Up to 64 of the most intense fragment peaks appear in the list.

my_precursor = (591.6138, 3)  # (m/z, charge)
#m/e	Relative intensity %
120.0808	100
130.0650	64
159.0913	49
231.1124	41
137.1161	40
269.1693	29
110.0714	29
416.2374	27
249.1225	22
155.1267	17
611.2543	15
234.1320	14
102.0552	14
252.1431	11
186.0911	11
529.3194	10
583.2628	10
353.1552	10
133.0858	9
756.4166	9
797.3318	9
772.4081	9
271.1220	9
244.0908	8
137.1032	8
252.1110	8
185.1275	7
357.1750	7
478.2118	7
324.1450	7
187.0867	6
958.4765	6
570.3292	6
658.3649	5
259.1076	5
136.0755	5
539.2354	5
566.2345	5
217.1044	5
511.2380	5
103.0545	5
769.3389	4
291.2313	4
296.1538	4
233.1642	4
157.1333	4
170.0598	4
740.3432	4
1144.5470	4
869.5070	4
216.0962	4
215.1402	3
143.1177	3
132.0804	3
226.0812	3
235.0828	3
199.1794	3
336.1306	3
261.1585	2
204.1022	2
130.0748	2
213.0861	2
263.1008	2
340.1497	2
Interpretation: EFTNHWWNELFNK[Label:13C(6)15N(2)]
Reliability: 99%
Modifications: a heavy SILAC label on K13
Elemental formula: C78[13C]6H109N19[15N]2O22
Calculated mass: 1771.8198 Da
Matched intensity: 61%
Bonds covered: 8 of 12
Protein: G patch domain-containing protein 4 (GPATCH4, Q5T3I0)
Residues: 59-71
Organism: Homo sapiens
Residues the ladder does not order: E1-H5
Peaks accounted for:
102.0552 → a1
110.0714 → immonium H
120.0808 → immonium F
137.1161 → y1-H2O
155.1267 → y1
159.0913 → immonium W
216.0962 → int TN
226.0812 → int NE-H2O
233.1642 → int LF-CO
244.0908 → int NE
249.1225 → a2
252.1431 → y2-NH3
259.1076 → b2-H2O
261.1585 → int LF
269.1693 → y2
324.1450 → int HW
353.1552 → int TNH
357.1750 → int NEL
416.2374 → y3
529.3194 → y4
539.2354 → int TNHW
611.2543 → b5-H2O
658.3649 → y5
740.3432 → y11-NH3^2
772.4081 → y6
797.3318 → b6-H2O
958.4765 → y7
1144.5470 → y8

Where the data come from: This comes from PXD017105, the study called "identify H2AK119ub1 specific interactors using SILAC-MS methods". Sample: Homo sapiens. Experimental condition: strain: HEK293T; material: nuclear extract pull-down; extract: mononucleosome pull-down, in-gel digest; bait: H2AK119ub1 mononucleosome and unmodified H2A mononucleosome mixed. Proteolytic enzyme: trypsin. Instrument: Q Exactive; fragmentation: HCD.